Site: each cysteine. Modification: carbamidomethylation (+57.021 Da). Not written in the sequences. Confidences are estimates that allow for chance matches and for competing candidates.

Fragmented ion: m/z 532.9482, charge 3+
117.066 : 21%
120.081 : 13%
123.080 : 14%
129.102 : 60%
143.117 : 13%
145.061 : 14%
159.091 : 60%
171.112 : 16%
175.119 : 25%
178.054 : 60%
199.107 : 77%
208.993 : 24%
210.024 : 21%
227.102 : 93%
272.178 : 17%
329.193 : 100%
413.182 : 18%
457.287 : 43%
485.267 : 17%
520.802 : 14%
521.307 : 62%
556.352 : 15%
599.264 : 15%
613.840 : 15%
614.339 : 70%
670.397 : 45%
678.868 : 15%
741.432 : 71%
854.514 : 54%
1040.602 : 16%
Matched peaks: {"175.12": "y1 +R", "329.19": "y3 +PG", "457.29": "y4 +K", "556.35": "y5 +V", "670.40": "y6 +N", "741.43": "y7 +A", "854.51": "y8 +I", "1040.60": "y9 +W", "520.80": "y9 2+", "613.84": "y10 2+ +W", "145.06": "b2 +GS", "117.07": "a2", "199.11": "internal PE-CO", "227.10": "internal PE", "413.18": "internal PEW", "159.09": "imm W"}
Best hit: GSPEWWIANVKPGR, 99%
Theoretical neutral mass: 1595.8209 Da; Precursor error: +1.2 ppm; Explained intensity: 62%; Cleavages seen: 10 of 13; From protein: Large ribosomal subunit protein uL16 (rplP, A0A9R0U645); Location: 88-101; Protein's organism: Amycolatopsis mediterranei; Measured neutral mass: 1595.823 Da; Residues the ladder does not order: G1-S2, P3-E4, P12-G13

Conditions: Origin (species): Amycolatopsis mediterranei S699. enzyme=trypsin. Spectrometer: Q Exactive.